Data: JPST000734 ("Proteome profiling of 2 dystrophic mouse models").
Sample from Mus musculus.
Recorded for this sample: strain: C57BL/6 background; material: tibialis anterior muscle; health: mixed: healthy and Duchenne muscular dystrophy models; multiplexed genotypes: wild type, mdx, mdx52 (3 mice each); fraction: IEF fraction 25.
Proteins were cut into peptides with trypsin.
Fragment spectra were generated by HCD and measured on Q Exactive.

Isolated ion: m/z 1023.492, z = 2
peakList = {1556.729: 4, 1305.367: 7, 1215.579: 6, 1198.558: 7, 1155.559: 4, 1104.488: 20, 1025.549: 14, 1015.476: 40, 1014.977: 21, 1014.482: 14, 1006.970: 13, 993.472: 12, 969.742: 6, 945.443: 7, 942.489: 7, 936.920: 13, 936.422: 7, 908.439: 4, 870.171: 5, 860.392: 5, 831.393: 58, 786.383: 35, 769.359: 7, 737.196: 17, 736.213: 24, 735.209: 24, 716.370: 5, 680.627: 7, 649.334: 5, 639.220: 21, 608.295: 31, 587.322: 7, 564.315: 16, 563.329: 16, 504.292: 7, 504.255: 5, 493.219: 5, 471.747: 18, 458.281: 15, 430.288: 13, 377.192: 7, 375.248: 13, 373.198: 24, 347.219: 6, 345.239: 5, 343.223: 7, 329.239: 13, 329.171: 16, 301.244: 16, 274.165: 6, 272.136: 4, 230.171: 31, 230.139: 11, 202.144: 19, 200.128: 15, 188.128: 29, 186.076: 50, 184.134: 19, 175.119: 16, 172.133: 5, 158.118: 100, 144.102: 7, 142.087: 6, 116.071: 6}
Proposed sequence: [TMT6plex]-VEEEDTGDRPGASGAGNR - fairly high
Modifications: a TMT 6/10/11-plex tag on the N-terminus | Calculated mass: 2044.9613 Da | Intensity explained: 39% | From protein: EH domain binding protein 1-like 1 (Ehbp1l1, E9QP49) | Protein positions: 378-395 | Species: Mus musculus | Neutral mass: 2044.969 Da
Identified fragments:
* 831.393 = b5
* 1015.476 = parent-NH3^2 13C
* 786.383 = y9
* 230.171 = tag ion
* 608.295 = y13^2
* 1014.977 = parent-NH3^2
* 1104.488 = b8
* 471.747 = y10^2
* 301.244 = a1
* 175.119 = y1
* 458.281 = b2
* 1014.482 = parent-H2O^2
* 329.239 = b1
* 430.288 = a2
* 1198.558 = y13-NH3
* 769.359 = y9-NH3
* 587.322 = b3
* 942.489 = y10
* 1215.579 = y13
* 716.370 = b4
* 272.136 = y2-NH3